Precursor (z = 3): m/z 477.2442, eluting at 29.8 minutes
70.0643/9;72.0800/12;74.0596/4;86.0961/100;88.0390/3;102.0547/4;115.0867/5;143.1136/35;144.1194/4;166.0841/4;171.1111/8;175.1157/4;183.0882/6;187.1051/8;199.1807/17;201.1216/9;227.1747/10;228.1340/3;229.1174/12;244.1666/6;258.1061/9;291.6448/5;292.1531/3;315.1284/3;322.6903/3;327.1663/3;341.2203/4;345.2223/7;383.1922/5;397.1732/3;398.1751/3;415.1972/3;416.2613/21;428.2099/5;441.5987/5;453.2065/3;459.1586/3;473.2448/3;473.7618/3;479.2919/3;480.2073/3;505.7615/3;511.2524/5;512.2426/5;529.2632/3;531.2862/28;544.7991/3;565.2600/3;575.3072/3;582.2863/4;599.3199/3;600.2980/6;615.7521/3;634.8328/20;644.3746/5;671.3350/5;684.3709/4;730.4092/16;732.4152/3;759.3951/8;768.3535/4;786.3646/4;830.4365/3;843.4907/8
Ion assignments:
72.08  Imm-V
74.06  Imm-T
86.10  Imm-L/I
88.04  Imm-D
171.11  int AV
175.12  y1
201.12  int DL-CO
229.12  int DL
258.11  int AAD
315.13  b3
322.69  y6^2+
345.22  y3
416.26  y4
428.21  b4
511.25  b5-H2O
512.24  b5-NH3
529.26  b5
531.29  y5
582.29  b6-H2O
600.30  b6
644.37  y6
671.34  b7
759.40  y7
768.35  b8-H2O
786.36  b8
830.44  y8
Candidates:
1. QADLTAADLDAAVR | 0.99
Modifications: none
Formula: C59H100N18O23
Mass error: -7.1 ppm
Explained intensity: 55%
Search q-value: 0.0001
Source protein: Large ribosomal subunit protein uL11 (rplK, A0ABR6VEB1)
Residues: 114-127
Species: Pseudomonas taiwanensis
Neutral mass: 1428.711 Da
Residues the ladder does not order: Q1-D3, A12-V13

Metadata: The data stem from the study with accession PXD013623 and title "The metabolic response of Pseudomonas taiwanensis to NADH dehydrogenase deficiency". Source organism: Pseudomonas taiwanensis. Cells sampled at OD600 0.5, 2.5 and after glucose depletion; proteins extracted from biomass and prepared for shotgun proteomics by a published protocol; LC-MS on an Agilent 6550 iFunnel Q-TOF. Sample conditions: strain: VLB120; material: cells. The sample was digested using trypsin. The peptides were measured on 6550 iFunnel Q-TOF LC/MS.